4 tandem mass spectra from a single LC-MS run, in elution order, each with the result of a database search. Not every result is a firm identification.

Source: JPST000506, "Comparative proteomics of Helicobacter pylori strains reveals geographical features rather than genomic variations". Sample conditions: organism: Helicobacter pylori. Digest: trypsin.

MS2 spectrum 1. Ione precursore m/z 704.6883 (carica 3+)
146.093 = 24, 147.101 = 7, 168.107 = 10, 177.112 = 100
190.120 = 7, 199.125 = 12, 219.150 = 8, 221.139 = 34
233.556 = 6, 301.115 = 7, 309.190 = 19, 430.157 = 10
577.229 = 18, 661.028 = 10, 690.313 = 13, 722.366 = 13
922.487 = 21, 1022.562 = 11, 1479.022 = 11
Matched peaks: y6 722.366, y8 +SL 922.487, b2 +(cam)-DQ 301.115, b3 +E 430.157, b4 +F 577.229, b5 +I 690.313
Rank 1: (cam)-DQEFISNSIVSLGEFIEK
Est. probability: 40%

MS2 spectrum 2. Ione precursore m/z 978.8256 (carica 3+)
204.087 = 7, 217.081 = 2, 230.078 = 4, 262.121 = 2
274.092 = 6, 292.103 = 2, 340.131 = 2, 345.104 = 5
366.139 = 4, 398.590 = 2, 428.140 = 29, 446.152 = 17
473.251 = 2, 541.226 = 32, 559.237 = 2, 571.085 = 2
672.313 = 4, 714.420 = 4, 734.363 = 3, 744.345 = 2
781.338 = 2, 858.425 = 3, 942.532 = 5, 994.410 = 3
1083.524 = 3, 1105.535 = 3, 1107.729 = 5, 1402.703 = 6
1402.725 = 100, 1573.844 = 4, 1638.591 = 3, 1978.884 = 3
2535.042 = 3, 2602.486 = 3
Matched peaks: y5 714.420, y7 +ID 942.532, y11 1402.725, b2 +(cam)-DG 230.078, b3 +D 345.104, b4 +T 446.152, b5 +I 559.237, y14-NH3++ 858.425, b4-H2O 428.140, b5-H2O 541.226, internal DT 217.081, internal GGF 262.121
Rank 1: (cam)-DGDTILVGGFGLC(cam)GIPEYAIDYIYKK
Est. probability: 35%

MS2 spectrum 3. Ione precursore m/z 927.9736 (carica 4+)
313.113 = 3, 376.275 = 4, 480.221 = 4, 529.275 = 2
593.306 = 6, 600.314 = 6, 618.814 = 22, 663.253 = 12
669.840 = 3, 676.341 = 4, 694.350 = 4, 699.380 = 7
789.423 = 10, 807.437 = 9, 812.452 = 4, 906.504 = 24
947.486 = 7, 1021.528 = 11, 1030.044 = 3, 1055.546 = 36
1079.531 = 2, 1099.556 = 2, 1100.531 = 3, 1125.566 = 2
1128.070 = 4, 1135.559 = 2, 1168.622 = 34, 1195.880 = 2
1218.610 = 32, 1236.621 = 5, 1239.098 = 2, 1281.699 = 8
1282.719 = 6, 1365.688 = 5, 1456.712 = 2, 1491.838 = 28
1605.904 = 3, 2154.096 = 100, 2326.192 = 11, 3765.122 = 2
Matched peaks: y5 529.275, y6 +A 600.314, y7 +V 699.380, y8 +I 812.452, y11 +GAD 1055.546, y12 +L 1168.622, y13 +L 1281.699, y15 +PL 1491.838, y16 +N 1605.904, y18++ +C(cam)Q 947.486, y20 +PY 2154.096, y21++ +T 1128.070, y22 +A 2326.192, b4 480.221, b5 +L 593.306, b6 +T 694.350, b7 +I 807.437, b8 +V 906.504, b9 +D 1021.528, b10 +N 1135.559, b11 +T 1236.621, b11++ 618.814, b6-H2O 676.341, b7-H2O 789.423, b11-H2O 1218.610, b12-H2O 1365.688, b19-H2O++ 1100.531, internal PYC(cam)QN 663.253
Rank 1: DH(cam)GLLTIVDNTFATPYC(cam)QNPLLLGADIVAHSGTK
Est. probability: 40%
Alternatives: (cam)-DHGLLTIVDNTFATPYC(cam)QNPLLLGADIVAHSGTK, probability 25%; D(cam)HGLLTIVDNTFATPYC(cam)QNPLLLGADIVAHSGTK, probability 5%

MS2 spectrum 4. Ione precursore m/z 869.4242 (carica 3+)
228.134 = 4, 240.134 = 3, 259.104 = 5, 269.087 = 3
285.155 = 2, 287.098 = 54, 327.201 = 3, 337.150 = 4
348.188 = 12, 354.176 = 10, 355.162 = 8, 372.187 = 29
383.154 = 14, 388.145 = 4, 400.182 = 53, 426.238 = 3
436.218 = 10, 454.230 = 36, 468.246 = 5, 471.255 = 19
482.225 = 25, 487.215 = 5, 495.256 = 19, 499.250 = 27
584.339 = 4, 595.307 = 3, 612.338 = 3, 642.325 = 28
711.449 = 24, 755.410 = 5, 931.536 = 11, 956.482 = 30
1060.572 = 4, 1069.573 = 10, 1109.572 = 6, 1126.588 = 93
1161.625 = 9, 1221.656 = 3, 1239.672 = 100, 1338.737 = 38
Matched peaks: y6 711.449, y8 +GY 931.536, y9 +E 1060.572, y10 +T 1161.625, b2 +(cam)-SN 259.104, b3 +E 388.145, b4 +V 487.215
Rank 1: (cam)-SNEVWEC(cam)LQEITEGYPVLLNR
Est. probability: 35%